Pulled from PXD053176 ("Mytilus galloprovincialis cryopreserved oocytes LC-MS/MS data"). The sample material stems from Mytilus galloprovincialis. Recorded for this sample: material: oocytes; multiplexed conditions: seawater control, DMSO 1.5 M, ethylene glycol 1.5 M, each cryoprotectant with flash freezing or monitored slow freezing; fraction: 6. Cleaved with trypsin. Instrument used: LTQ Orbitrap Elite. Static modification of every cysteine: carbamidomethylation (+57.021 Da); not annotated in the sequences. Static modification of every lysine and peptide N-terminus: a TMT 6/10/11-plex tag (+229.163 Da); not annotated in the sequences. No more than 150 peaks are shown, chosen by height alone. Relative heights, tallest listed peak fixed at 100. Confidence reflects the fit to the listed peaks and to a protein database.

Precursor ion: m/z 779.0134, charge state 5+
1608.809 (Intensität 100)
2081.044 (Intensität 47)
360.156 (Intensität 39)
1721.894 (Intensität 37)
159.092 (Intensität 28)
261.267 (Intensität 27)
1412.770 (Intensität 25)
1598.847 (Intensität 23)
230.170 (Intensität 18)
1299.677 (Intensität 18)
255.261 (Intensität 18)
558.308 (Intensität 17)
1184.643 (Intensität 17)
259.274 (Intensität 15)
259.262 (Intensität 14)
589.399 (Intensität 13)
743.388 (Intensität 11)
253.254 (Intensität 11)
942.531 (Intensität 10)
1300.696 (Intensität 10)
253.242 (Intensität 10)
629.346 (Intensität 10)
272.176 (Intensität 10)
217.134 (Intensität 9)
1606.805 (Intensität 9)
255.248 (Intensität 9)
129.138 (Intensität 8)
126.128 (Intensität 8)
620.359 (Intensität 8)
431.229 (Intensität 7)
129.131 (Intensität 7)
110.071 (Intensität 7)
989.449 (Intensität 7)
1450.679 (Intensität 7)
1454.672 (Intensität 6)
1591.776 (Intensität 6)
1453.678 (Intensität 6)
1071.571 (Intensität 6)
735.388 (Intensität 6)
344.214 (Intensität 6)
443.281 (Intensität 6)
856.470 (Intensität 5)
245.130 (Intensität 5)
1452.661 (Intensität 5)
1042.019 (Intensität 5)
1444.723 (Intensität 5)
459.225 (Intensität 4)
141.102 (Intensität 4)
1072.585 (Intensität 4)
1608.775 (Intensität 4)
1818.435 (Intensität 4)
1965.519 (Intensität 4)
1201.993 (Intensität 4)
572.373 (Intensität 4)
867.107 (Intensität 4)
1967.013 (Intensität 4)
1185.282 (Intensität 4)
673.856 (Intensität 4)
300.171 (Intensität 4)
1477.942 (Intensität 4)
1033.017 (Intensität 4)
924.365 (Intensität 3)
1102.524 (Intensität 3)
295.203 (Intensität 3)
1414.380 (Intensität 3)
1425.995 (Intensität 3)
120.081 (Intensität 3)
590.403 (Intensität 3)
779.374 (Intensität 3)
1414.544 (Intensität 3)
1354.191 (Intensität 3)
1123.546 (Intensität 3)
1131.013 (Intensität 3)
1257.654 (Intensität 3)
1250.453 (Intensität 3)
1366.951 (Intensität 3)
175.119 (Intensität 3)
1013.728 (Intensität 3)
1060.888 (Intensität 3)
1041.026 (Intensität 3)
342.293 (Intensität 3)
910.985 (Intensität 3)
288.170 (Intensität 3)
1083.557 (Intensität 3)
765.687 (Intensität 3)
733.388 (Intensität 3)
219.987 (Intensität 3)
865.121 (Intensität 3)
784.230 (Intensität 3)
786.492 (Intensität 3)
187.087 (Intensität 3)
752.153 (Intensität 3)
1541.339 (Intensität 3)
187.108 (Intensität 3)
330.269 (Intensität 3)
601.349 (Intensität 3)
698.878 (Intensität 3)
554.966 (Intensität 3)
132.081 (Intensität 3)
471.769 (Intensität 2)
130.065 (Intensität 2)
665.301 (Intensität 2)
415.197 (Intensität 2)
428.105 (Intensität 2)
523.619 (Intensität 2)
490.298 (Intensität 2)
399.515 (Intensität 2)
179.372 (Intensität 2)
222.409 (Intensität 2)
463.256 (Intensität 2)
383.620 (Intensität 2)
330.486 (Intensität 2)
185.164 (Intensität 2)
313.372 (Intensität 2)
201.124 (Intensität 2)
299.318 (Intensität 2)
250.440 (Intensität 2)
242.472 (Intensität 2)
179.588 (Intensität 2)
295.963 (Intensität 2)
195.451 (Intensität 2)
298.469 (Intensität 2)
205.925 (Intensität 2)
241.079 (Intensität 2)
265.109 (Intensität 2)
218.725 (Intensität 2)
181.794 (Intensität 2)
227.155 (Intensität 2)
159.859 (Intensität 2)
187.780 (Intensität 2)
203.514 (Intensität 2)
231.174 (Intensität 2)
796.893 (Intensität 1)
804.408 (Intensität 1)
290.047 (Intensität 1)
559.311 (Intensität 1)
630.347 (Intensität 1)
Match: NVDANMDKFDIPFDVIWLDIEHTDGKR
Estimated confidence: near certain, 99%
Modified residues: only the fixed ones
Calculated monoisotopic mass: 3890.0281 Da
Precursor error: +0.6 ppm
Explained intensity: 59%
Species: Mytilus galloprovincialis
Fragment assignments:
mz,ion
110.07,H immonium
120.08,F immonium
126.13,tag reporter
129.13,tag reporter
129.14,tag reporter
159.09,W immonium
175.12,y1
217.13,int(PF-CO)
230.17,cleaved tag
231.17,cleaved tag+i
245.13,int(PF)
272.18,int(IW-CO)
295.20,y3(2+)
300.17,int(IW)
344.21,b1
360.16,int(PFD)
415.20,int(WLD)
443.28,b2
459.23,int(PFDV)
463.26,y6-NH3(2+)
471.77,y6(2+)
558.31,b3
559.31,b3+i
572.37,y3-NH3
589.40,y3
590.40,y3+i
601.35,a4
620.36,int(DKF)
629.35,b4
630.35,b4+i
673.86,b8(2+)
735.39,int(DKFD)
743.39,b5
856.47,y12(2+)
942.53,y6
989.45,b7
1041.03,b14(2+)
1071.57,y7
1299.68,y9
1354.19,b19(2+)
1412.77,y10
1591.78,b10-NH3
1598.85,y11
1608.81,b10
1721.89,b11
2081.04,b14